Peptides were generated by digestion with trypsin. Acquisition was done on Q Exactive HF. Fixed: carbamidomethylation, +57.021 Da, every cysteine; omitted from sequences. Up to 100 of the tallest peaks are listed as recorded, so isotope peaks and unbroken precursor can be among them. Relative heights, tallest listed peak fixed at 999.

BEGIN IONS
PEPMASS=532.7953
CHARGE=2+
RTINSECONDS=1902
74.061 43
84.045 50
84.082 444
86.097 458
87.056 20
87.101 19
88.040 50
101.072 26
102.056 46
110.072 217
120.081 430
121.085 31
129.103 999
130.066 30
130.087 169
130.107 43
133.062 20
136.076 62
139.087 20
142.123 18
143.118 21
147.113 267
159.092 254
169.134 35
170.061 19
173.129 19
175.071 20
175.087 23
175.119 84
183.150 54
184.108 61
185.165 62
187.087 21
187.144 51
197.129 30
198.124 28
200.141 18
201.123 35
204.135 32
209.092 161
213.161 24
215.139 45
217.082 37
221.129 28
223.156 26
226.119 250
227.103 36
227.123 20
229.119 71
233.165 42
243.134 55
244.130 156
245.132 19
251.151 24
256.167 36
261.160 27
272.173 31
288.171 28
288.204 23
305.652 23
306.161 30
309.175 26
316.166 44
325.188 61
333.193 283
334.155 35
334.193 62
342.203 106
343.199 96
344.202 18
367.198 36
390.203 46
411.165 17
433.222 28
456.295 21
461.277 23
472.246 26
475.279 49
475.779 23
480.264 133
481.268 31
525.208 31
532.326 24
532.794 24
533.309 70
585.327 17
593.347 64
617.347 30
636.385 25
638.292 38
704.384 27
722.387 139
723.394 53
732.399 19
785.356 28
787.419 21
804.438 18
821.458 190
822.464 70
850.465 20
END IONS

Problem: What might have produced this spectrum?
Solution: DKVELFWK
Estimated probability: 99%
Not ruled out: none found

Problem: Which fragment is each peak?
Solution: y1 147.113 | y2 333.193 | y3 480.264 | y4 593.347 | y5 722.387 | y6 821.458 | y7 2+ 475.279 | b2 244.130 | b3 343.199 | b4 472.246 | b5 585.327 | b6 732.399 | y1-H2O 129.103 | y1-NH3 130.087 | y2-NH3 316.166 | y5-H2O 704.384 | y6-NH3 804.438 | b2-H2O 226.119 | b2-NH3 227.103 | b3-H2O 325.188 | a1 88.040 | precursor 2+ 532.794 | int VE-CO 201.123 | int EL-CO 215.139 | int VE 229.119 | int LF-CO 233.165 | int EL 243.134 | int LF 261.160 | int FW-CO 306.161 | int FW 334.155 | int VEL 342.203 | int ELF 390.203 | immonium E-H2O 84.045 | immonium K-NH3 84.082 | immonium L/I 86.097 | immonium E 102.056 | immonium F 120.081 | immonium W 159.092 | immonium L/I iso1 87.101 | immonium F iso1 121.085 | y1-H2O iso1 130.107 | b2-H2O iso1 227.123 | b2 iso1 245.132 | y2 iso1 334.193 | b3 iso1 344.202 | y7 2+ iso1 475.779 | y3 iso1 481.268 | y5 iso1 723.394 | y6 iso1 822.464
Further peaks fit a co-eluting peptide: DSAHNLFPVHIYGK (3+, m/z 533.28): y2 204.135 | y3 367.198 | b4 411.165 | b5 525.208 | y5 617.347 | b6 638.292 | b7 785.356